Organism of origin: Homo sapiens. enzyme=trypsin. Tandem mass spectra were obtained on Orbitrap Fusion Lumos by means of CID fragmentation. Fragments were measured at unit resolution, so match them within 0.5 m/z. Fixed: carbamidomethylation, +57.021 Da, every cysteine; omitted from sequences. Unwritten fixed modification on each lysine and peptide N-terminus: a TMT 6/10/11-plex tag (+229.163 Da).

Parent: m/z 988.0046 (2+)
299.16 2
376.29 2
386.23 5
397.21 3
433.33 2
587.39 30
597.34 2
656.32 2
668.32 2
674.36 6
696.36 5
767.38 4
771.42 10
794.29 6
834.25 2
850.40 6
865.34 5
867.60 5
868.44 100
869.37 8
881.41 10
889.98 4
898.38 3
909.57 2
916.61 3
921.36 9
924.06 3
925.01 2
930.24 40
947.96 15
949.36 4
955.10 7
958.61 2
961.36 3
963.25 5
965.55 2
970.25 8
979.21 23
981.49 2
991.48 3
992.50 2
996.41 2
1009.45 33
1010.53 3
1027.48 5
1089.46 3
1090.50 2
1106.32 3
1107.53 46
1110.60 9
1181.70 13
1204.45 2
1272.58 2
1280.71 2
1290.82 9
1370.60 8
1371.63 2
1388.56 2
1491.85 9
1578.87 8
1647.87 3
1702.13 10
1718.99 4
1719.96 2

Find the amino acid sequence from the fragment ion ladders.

The neutral mass calculated from the precursor m/z 988.0046 and charge 2+ is 1973.995 Da.

From the C-terminus, the y series, with water plus one proton (19.018) as its origin:
y1 376.29: +357.27 = K(+229.16)
y2 433.33: +57.04 = G
y4 587.39: +154.06 = possibly G + P (order not shown)
y5 674.36: +86.97 = S
y6 771.42: +97.06 = P
y7 868.44: +97.02 = P
y8 996.41: +127.97 = Q
y9 1110.60: +114.19 = N
y10 1181.70: +71.10 = A
y11 1280.71: +99.01 = V
y13 1491.85: +211.14 = possibly N + P (order not shown)
y14 1578.87: +87.02 = S
Between the last y ion and the whole peptide (MH+): 396.13 = an unassigned stretch

b fragments, read from the N-terminus, starting with one proton (1.007):
b 397.21: +396.20 = an unassigned stretch
b 794.29: +397.08 = an unassigned stretch
b 865.34: +71.05 = A
b 1107.53: +242.19 = possibly E + L/I, or N + Q (order not shown)
b 1204.45: +96.92 = P
b 1388.56: +184.11 = possibly A + L/I, or P + S (order not shown)

Combined: {396.20}S{211.14}VANQPPS{154.06}GK. These steps give only the mass of each gap.

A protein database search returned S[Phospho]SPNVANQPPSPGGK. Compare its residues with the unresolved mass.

- [TMT6plex]-S[Phospho]: calculated 396.161, observed 396.20
- PN: calculated 211.096, observed 211.14
- PG: calculated 154.074, observed 154.06
Its calculated mass is 1973.998 Da, and the precursor gives 1973.995.

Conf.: 90%
Could also be: SS[Phospho]PNVANQPPSPGGK 10%
Matched peaks for the first candidate: 376.29 [y1 +K], 433.33 [y2 +G], 587.39 [y4 +PG], 674.36 [y5 +S], 771.42 [y6 +P], 868.44 [y7 +P], 996.41 [y8 +Q], 1110.60 [y9 +N], 1181.70 [y10 +A], 1280.71 [y11 +V], 1491.85 [y13 +PN], 1578.87 [y14 +S], 397.21 [b1 +S[Phospho]], 794.29 [b5], 865.34 [b6 +A], 1107.53 [b8 +NQ], 1204.45 [b9 +P], 1388.56 [b11 +PS], 656.32 [y5-H2O], 850.40 [y7-H2O], 386.23 [b2-H3PO4], 597.34 [b4-H3PO4], 696.36 [b5-H3PO4], 767.38 [b6-H3PO4], 881.41 [b7-H3PO4], 961.36 [b7-H2O], 1009.45 [b8-H3PO4], 1089.46 [b8-H2O], 1290.82 [b11-H3PO4], 1370.60 [b11-H2O], 979.21 [precursor-H2O 2+], 869.37 [y7 13C], 1010.53 [b8-H3PO4 13C]